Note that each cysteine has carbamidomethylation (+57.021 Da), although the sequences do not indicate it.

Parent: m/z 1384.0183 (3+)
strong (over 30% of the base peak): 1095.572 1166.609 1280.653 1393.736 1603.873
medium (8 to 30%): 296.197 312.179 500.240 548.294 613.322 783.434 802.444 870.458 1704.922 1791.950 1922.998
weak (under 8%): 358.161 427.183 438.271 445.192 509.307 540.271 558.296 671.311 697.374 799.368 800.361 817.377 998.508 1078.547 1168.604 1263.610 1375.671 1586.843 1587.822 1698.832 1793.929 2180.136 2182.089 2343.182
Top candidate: LSIEDMQGGTFTISNGGVYGSLMSTPILNAPQSGILGMHR [0.90]
Calculated monoisotopic mass: 4149.0333 Da; Error: -0.1 ppm; Explained intensity: 93%; Cleavages seen: 17 of 39; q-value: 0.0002; Measured neutral mass: 4149.033 Da; Order taken from the database: L1-Q7, G8-V18, G20-L22, P26-I27, G34-I35, G37-M38, H39-R40
Identified fragments:
296.197 b3-H2O
312.179 y2
358.161 int(IED)
438.271 int(PILN)
445.192 int(SIED)
500.240 y4
509.307 int(PILNA)
540.271 b5-H2O
548.294 y10²⁺
613.322 y5
671.311 b6-H2O
697.374 y13²⁺
783.434 y7
799.368 b7-H2O
800.361 b7-NH3
802.444 y15²⁺
817.377 b7
870.458 y8
998.508 y9
1078.547 y10-NH3
1095.572 y10
1166.609 y11
1263.610 y12-NH3
1280.653 y12
1375.671 b13-H2O
1393.736 y13
1586.843 y15-NH3
1603.873 y15
1704.922 y16
1791.950 y17
1922.998 y18
2180.136 y21
2343.182 y22

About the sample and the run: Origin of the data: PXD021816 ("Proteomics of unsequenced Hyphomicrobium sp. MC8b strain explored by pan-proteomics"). Species of origin: Hyphomicrobium sp. MC8b. Recorded for this sample: strain: MC8b; material: cells; medium: mineral minimal medium; time: exponential phase; genome: PRJEB40967. The peptides come from proteins digested with trypsin. MS/MS acquired on Q Exactive HF.